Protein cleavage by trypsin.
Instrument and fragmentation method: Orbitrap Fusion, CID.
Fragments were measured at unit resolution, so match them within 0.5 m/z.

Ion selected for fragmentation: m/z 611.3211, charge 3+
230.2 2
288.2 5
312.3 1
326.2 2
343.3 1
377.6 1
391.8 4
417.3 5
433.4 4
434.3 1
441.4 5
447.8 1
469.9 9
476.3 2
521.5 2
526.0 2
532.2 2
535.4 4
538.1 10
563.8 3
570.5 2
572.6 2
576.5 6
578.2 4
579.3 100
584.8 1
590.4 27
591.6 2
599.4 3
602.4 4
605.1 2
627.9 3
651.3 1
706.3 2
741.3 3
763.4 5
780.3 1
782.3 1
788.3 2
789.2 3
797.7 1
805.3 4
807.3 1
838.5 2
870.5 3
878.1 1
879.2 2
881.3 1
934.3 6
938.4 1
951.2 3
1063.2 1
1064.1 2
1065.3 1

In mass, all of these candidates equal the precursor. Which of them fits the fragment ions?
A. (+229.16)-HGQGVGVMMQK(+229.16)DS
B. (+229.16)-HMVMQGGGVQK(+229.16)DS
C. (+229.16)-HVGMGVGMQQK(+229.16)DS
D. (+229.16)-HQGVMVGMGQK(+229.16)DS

Candidate D.

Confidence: 0.99
Fragment ions: {"538.1": "b11³⁺", "469.9": "b7²⁺", "934.3": "y7-NH3", "441.4": "b6²⁺", "763.4": "y5", "391.8": "b5²⁺", "578.2": "y3", "563.8": "b9²⁺", "951.2": "y7", "627.9": "b10²⁺", "326.2": "b4²⁺"}